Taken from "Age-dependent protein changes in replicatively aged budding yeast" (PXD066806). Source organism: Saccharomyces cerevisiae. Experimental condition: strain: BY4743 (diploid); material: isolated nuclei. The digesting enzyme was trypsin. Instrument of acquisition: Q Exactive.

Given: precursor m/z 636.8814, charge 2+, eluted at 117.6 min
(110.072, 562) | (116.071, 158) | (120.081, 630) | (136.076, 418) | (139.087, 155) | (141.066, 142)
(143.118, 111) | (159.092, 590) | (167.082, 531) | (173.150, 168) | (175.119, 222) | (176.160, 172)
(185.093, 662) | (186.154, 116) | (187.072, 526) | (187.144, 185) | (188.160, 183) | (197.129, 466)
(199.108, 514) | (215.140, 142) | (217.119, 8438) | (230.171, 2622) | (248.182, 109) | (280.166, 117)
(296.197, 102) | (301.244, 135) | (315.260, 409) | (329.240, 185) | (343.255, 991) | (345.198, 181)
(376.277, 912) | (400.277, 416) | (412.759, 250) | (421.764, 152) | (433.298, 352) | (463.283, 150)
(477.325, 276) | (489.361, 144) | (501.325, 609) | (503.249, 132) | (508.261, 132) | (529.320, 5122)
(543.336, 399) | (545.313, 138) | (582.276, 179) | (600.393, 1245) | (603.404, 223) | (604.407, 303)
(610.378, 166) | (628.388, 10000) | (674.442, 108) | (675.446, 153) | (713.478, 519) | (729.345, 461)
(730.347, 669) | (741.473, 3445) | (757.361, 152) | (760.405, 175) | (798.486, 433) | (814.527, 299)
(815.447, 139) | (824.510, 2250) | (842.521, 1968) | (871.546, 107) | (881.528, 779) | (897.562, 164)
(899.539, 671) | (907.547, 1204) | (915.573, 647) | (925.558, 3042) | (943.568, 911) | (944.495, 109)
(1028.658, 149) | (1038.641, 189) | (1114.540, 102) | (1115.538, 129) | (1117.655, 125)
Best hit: [TMT6plex]-LGEVITTIPT, near certain
Molecular formula: C55[13C]4H102N11[15N]O18; Monoisotopic mass: 1271.7540 Da; Share of listed intensity explained: 75%; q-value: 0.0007; Observed mass: 1271.748 Da; Cleavage: one end was not made by the enzyme; Order taken from the database: P9-T10
Peak assignments:
217.12 → y(2)
343.26 → b(1)
400.28 → b(2)
529.32 → b(3)
628.39 → b(4)
741.47 → b(5)
842.52 → b(6)
943.57 → b(7)
199.11 → y(2)-H2O
610.38 → b(4)-H2O
824.51 → b(6)-H2O
925.56 → b(7)-H2O
1038.64 → b(8)-H2O
315.26 → a(1)
501.33 → a(3)
600.39 → a(4)
713.48 → a(5)
814.53 → a(6)
915.57 → a(7)
187.07 → int GE
187.14 → int IT-CO
197.13 → int IT-H2O
215.14 → int IT
230.17 → cleaved tag